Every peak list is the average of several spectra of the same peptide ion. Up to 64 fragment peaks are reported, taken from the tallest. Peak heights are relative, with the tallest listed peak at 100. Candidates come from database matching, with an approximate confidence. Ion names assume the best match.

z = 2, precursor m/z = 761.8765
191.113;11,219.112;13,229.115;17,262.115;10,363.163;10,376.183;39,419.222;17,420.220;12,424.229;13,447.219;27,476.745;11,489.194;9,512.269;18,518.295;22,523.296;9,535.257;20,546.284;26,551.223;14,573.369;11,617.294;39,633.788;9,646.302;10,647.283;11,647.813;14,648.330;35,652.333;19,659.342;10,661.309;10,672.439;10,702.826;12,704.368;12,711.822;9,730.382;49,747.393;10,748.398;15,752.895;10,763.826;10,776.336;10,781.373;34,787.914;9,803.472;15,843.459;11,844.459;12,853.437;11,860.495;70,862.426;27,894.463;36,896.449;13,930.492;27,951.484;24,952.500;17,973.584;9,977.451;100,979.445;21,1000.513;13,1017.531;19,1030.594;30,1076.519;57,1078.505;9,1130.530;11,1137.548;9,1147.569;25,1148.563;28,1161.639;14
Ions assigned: 229.115 = b2; 376.183 = b3; 419.222 = a4; 420.220 = y3; 447.219 = b4; 518.295 = a5; 535.257 = y4; 546.284 = b5; 647.813 = y11^2+; 648.330 = y5; 661.309 = b6; 730.382 = y6-NH3; 747.393 = y6; 776.336 = b7; 862.426 = y7; 977.451 = y8; 1076.519 = y9; 1130.530 = y10-NH3; 1147.569 = y10; 1148.563 = y10 iso1
Interpretation: LDFAVDDVLDC(cam)LK (prob. 99%)
Calculated mass: 1521.7385 Da; Intensity explained: 44%; Order not shown by the fragments: L1-D2, C11-K13

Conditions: The material is from Zea mays. Acquired with CID fragmentation.